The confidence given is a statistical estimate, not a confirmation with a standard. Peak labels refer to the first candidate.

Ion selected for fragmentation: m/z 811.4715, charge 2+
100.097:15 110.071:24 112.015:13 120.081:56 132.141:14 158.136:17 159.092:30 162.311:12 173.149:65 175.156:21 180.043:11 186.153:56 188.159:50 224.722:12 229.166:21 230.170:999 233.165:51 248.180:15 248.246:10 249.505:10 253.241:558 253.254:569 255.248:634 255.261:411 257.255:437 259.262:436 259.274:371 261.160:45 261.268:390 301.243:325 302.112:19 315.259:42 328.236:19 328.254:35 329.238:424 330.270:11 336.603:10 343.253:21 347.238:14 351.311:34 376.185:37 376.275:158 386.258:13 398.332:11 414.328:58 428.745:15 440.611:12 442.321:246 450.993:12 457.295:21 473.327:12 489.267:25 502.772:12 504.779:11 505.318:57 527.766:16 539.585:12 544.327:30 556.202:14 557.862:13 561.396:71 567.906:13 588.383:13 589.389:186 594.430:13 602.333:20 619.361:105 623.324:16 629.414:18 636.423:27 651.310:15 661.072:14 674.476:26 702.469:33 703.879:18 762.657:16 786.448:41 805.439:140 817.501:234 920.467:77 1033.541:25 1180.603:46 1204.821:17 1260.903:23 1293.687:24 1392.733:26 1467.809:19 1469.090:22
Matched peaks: 376.28 = y(1) +K[TMT6plex] | 505.32 = y(2) +E | 619.36 = y(3) +N | 805.44 = y(4) +W | 920.47 = y(5) +D | 1033.54 = y(6) +I | 329.24 = b(1) +[TMT6plex]-V | 442.32 = b(2) +I | 589.39 = b(3) +F | 702.47 = b(4) +I | 817.50 = b(5) +D | 602.33 = y(3)-NH3 | 301.24 = a(1) | 414.33 = a(2) | 561.40 = a(3) | 674.48 = a(4) | 376.19 = int FID | 489.27 = int IFID | 120.08 = F immonium | 159.09 = W immonium | 230.17 = cleaved tag
Peptide candidates:
* [TMT6plex]-VIFIDWNEK[TMT6plex]	near certain
Modified residues: a TMT 6/10/11-plex tag on the N-terminus and a TMT 6/10/11-plex tag on K9 | Bonds covered: 8 of 8 | Protein's organism: Mytilus galloprovincialis | Observed mass: 1620.928 Da

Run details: Biological source: Mytilus galloprovincialis. Sample conditions: material: oocytes; multiplexed conditions: seawater control, DMSO 1.5 M, ethylene glycol 1.5 M, each cryoprotectant with flash freezing or monitored slow freezing; fraction: 7. Proteins were cut into peptides with trypsin. Recorded on LTQ Orbitrap Elite.